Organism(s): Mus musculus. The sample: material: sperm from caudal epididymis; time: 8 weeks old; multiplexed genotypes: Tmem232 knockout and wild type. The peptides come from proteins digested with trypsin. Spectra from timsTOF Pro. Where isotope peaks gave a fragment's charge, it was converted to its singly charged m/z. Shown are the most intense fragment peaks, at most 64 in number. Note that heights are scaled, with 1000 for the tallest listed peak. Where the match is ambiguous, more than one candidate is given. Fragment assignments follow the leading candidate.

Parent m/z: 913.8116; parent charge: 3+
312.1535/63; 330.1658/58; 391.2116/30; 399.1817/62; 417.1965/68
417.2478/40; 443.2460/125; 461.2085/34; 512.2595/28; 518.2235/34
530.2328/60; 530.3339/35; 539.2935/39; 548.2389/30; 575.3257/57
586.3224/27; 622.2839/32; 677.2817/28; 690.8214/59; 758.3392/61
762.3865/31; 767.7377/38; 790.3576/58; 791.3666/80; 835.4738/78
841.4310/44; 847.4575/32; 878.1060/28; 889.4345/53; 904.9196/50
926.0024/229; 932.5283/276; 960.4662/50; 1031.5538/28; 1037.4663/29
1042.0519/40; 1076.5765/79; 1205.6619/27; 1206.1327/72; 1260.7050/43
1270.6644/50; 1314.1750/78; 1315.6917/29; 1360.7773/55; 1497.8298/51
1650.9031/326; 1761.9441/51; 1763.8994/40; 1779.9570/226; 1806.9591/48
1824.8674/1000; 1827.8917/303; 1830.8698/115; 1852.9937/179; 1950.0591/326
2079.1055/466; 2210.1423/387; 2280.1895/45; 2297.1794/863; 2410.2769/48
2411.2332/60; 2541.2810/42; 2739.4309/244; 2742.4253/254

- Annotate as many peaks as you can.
  b3-H2O 312.1535, b3 330.1658, internal PGHV 391.2116, internal SEIS 417.1965, y3 417.2478, b4 443.2460, internal EISM 461.2085, y4 530.3339, internal PGHVLA 575.3257, b13^2 690.8214, b7 790.3576, y7 835.4738, b8 889.4345, y18^2 926.0024, y8 932.5283, b9 960.4662, y20-NH3^2 1031.5538, y10 1076.5765, y12 1260.7050, y16 1650.9031, y17-H2O 1761.9441, y17 1779.9570, y19 1950.0591, y20 2079.1055, y21 2210.1423, y22-NH3 2280.1895, y22 2297.1794, y23 2410.2769, p 2739.4309

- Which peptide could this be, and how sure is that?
    ISEISMEVAEPGHVLAGSPPAHLIER [confident]

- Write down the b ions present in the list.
  b3, b4, b7, b8, b9 and b13.

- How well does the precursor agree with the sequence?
  By calculation the m/z is 913.8093, which means an error of +2.5 ppm.

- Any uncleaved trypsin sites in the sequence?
  Zero missed sites.